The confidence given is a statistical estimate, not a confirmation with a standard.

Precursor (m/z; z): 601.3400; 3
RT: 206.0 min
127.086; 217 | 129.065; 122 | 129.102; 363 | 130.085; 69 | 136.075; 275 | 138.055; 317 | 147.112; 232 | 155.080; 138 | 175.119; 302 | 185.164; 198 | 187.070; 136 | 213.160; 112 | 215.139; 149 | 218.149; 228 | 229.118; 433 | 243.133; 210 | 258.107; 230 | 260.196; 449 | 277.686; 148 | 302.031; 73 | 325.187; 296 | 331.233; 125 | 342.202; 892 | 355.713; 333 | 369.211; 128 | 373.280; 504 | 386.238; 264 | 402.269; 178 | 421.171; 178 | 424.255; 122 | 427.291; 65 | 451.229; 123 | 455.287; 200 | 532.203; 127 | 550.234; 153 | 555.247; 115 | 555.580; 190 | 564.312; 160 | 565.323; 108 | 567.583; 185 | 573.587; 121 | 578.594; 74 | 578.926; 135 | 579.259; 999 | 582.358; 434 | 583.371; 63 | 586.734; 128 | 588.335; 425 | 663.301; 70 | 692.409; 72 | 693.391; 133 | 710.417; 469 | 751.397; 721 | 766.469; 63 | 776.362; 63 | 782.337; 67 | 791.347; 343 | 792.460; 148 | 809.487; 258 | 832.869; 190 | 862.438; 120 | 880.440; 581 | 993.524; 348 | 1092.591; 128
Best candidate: (+43.01)-KLTPVQVLEYGEAIAK 0.99
Modified residues: carbamylation on the N-terminus
Elemental formula: C82H136N20O25
Theoretical neutral mass: 1800.9986 Da
Error: -0.2 ppm
Bond coverage: 11 of 15
Observed mass: 1800.998 Da
Order not shown by the fragments: K1-T3, P4-V5, G11-E12
Assigned peaks: 342.20 = int(VLE), 751.40 = y7, 880.44 = y8, 710.42 = b6, 582.36 = b5, 588.34 = y6, 129.10 = y1-H2O, 993.52 = y9, 355.71 = b6++, 325.19 = int(PVQ), 136.08 = imm. Y, 386.24 = b3, 809.49 = b7, 147.11 = y1, 258.11 = int(GEA), 218.15 = y2, 402.27 = y4, 421.17 = int(YGEA), 792.46 = b7-NH3, 693.39 = b6-NH3, 369.21 = b3-NH3, 1092.59 = y10, 331.23 = y3, 424.26 = int(PVQV), 692.41 = b6-H2O, 130.09 = y1-NH3

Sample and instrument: Sample: Homo sapiens. The proteins were cleaved with trypsin. The fragmentation method was HCD.